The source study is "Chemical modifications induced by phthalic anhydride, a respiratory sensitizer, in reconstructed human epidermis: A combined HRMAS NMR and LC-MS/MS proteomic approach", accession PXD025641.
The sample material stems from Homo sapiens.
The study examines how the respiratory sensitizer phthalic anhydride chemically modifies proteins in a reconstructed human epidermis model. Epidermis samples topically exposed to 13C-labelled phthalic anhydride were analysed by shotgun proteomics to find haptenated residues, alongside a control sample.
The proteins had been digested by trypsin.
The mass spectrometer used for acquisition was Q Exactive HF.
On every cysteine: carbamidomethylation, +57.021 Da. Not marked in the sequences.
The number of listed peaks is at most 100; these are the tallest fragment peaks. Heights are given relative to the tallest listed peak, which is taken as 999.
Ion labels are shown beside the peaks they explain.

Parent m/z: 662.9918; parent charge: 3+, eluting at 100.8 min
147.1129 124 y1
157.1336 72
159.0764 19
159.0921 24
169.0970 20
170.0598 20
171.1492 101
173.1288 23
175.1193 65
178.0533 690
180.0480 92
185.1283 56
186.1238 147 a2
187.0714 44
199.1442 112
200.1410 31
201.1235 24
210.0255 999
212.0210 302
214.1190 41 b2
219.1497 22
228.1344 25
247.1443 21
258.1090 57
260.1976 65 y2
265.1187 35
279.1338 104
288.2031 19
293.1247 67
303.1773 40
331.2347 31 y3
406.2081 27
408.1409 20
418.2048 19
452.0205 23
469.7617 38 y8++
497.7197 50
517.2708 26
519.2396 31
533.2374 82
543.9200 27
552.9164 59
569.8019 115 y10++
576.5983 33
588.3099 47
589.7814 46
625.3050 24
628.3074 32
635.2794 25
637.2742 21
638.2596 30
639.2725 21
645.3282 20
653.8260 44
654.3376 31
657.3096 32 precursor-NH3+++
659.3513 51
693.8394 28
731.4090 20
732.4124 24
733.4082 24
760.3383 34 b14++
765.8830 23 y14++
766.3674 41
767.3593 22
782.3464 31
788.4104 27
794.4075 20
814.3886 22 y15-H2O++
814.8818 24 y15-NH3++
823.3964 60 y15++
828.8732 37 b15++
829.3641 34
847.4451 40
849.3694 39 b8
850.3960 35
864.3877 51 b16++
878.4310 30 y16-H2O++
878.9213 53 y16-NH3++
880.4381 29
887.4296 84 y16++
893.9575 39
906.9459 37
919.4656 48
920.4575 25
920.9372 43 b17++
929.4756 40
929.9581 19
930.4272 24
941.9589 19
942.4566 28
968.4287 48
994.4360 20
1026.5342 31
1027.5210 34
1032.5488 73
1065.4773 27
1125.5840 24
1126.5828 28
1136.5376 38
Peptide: NVQDAIADAEQRGEHALK plus a sodium ion in place of a proton (+21.982 Da), site not determined (probable, 90%)
Precursor neutral mass: 1985.954 Da